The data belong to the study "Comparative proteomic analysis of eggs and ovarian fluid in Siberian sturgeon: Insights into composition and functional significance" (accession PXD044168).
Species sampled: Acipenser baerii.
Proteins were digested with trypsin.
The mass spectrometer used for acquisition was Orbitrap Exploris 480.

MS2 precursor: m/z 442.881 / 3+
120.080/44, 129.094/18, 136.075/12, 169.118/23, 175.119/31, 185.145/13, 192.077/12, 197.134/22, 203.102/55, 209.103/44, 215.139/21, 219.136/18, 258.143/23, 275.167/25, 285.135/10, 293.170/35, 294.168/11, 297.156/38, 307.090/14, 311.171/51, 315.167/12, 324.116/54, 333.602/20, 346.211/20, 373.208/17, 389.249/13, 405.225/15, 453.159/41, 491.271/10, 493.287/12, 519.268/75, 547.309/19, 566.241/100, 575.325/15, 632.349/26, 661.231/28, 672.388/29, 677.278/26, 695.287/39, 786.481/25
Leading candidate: AHPVNIEIEC[+45.9877]R
Reliability: 99%
Monoisotopic mass: 1325.6220 Da
Explained intensity: 47%
Precursor neutral mass: 1325.621 Da
Peak labels: y1+ +R (175.119) | y2+ +C[+45.9877] (324.116) | y3+ +E (453.159) | y4+ +I (566.241) | y5+ +E (695.287) | b2+ +AH (209.103) | b4+ +PV (405.225) | b5+ +N (519.268) | b6+ +I (632.349) | y2-NH3+ (307.090) | y5-H2O+ (677.278) | a5+ (491.271) | PVN internal (311.171)